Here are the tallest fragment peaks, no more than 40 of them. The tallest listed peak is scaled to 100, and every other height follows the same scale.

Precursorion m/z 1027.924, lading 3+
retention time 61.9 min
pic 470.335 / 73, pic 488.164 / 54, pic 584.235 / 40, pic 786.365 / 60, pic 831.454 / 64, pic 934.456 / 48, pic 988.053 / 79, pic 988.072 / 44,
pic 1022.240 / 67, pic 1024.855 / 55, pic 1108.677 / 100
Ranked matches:
- NDEELGKLLAGVTIAHGGVVPNINTVLLPK (tentative)
Observed mass: 3080.750 Da
Annotated peaks: y(4) (470.34); b(4) (488.16); b(7) (786.37); b(16)^2+ (831.45); parent-NH3^3+ (1022.24); y(10) (1108.68)

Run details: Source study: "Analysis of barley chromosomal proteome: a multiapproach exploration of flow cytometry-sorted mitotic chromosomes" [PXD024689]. Sampled organism(s): Hordeum vulgare. Sample details: strain: Morex. The peptides result from digestion with trypsin. Note that the instrument was maXis.